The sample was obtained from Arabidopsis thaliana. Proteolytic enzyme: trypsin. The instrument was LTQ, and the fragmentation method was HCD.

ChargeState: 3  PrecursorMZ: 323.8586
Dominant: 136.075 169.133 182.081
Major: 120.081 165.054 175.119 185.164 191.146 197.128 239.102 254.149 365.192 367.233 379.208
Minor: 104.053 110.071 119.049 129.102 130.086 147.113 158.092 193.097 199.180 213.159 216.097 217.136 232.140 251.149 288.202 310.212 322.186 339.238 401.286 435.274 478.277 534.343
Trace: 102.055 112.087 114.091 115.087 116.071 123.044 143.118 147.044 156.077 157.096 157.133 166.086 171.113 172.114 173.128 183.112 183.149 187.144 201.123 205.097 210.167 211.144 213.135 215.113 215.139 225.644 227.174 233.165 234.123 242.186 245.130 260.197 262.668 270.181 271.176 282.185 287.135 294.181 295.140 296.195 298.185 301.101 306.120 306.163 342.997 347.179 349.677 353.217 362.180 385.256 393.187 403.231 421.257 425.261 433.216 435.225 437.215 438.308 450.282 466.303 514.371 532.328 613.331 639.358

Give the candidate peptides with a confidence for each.
IHNLIFGR (98%)

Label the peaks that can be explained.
{"120.081": "F immonium", "379.208": "y3", "175.119": "y1", "365.192": "b3", "251.149": "b2", "478.277": "b4", "110.071": "H immonium", "232.140": "y2", "158.092": "y1-NH3", "215.113": "y2-NH3", "450.282": "a4", "362.180": "y3-NH3", "112.087": "R-NH3 immonium", "347.179": "b3-H2O"}

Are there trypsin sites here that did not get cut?
None were missed.

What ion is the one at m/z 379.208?
The m/z 379.208 peak is y3, meaning the last 3 residues (FGR), charge 1+.

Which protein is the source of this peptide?
Oxysterol-binding protein-related protein 3C (ORP3C, Q93Y40), residues 229 to 236 (other genes whose proteins hold it: 2).